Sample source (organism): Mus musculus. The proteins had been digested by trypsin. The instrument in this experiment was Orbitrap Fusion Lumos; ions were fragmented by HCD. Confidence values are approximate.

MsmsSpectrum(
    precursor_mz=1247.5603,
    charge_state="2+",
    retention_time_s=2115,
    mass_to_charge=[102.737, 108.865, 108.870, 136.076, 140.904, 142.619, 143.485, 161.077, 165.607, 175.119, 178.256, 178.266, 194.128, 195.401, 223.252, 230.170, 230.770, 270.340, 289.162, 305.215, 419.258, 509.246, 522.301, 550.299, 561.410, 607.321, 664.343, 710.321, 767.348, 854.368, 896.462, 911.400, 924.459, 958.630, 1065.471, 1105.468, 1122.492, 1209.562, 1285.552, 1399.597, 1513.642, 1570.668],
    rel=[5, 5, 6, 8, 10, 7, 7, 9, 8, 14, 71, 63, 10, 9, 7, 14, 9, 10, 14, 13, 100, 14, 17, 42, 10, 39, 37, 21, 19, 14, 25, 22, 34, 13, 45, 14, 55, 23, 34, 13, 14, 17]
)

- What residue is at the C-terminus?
  Arginine, symbol R.

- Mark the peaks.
  136.076 (imm Y) | 175.119 (y1) | 289.162 (y3) | 305.215 (tag ion) | 419.258 (b1) | 509.246 (y5) | 522.301 (a2) | 550.299 (b2) | 607.321 (b3) | 664.343 (b4) | 710.321 (y8) | 767.348 (y9) | 854.368 (y10) | 896.462 (a6) | 911.400 (y11) | 924.459 (b6) | 1065.471 (y13) | 1105.468 (y14-NH3) | 1122.492 (y14) | 1209.562 (b10) | 1285.552 (y15) | 1399.597 (y16) | 1513.642 (y18) | 1570.668 (y19)

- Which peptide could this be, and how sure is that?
  [TMTpro]-NMGGPYGGGNYGPGGSGGSGGYGGR (firm, 99%)